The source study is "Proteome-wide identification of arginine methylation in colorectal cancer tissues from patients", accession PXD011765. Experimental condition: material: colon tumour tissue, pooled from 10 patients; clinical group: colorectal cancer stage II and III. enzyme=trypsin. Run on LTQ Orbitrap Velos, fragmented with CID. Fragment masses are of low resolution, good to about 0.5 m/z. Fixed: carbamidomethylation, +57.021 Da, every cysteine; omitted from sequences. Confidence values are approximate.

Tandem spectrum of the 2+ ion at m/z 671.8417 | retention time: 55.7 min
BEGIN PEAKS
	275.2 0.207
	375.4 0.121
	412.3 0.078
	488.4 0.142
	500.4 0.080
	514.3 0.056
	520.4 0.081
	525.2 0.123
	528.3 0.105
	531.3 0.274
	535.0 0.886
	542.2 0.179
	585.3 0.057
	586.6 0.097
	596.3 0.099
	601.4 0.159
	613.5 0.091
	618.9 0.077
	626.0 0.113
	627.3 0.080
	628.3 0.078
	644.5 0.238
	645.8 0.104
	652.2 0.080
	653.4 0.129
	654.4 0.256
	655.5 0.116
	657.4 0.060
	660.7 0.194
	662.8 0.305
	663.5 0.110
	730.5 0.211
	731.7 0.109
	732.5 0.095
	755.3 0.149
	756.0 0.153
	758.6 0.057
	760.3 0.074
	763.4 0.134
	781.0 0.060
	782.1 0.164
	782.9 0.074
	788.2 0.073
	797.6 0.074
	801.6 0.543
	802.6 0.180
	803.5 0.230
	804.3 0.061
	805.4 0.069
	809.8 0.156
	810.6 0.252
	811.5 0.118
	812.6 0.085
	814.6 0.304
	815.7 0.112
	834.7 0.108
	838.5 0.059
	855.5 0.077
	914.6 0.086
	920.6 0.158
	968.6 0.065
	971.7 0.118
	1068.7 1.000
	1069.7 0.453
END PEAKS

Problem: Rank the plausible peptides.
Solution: CNPGLAEIIAER (99%)

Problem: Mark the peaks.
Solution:
275.2,b2
375.4,y3
412.3,b4-NH3
488.4,y4
514.3,a5
535.0,y10(2+)
542.2,b5
585.3,a6
596.3,b6-NH3
601.4,y5
613.5,b6
662.8,precursor-H2O(2+)
730.5,y6
731.7,y6 13C
801.6,y7
802.6,y7 13C
838.5,b8-NH3
855.5,b8
914.6,y8
968.6,b9
971.7,y9
1068.7,y10
1069.7,y10 13C